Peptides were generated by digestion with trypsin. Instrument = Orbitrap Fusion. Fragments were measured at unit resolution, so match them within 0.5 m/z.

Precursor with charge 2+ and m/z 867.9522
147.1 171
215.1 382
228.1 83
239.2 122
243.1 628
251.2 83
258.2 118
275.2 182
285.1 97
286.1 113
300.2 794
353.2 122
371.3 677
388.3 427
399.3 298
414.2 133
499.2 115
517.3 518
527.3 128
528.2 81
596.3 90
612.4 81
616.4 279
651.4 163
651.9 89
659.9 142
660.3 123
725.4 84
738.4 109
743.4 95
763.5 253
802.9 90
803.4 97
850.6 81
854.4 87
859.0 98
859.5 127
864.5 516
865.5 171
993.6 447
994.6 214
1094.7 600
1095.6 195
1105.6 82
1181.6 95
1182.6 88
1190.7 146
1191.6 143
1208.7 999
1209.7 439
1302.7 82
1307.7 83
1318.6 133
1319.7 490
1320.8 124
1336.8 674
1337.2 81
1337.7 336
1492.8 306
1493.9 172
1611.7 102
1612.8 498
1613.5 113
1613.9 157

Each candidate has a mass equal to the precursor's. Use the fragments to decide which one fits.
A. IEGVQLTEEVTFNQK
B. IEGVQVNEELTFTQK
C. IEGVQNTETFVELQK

It's C: IEGVQNTETFVELQK. A count of matched b and y ions gives 12 for A, 9 for B and 16 for C.

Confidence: near certain, 99%
Identified fragments: {"147.1": "y1", "215.1": "a2", "243.1": "b2", "258.2": "y2-NH3", "275.2": "y2", "300.2": "b3", "371.3": "a4 or y3-NH3", "388.3": "y3", "399.3": "b4", "499.2": "a5 or y4-H2O", "517.3": "y4", "527.3": "b5", "616.4": "y5", "659.9": "y11-H2O 2+", "725.4": "b7-NH3", "763.5": "y6", "854.4": "b8-NH3", "859.0": "parent-H2O 2+", "864.5": "y7", "865.5": "y7 13C", "993.6": "y8", "994.6": "y8 13C", "1094.7": "y9", "1095.6": "y9 13C", "1190.7": "y10-H2O or a11", "1208.7": "y10", "1209.7": "y10 13C", "1319.7": "y11-NH3 or a12", "1336.8": "y11", "1492.8": "y13", "1493.9": "y13 13C"}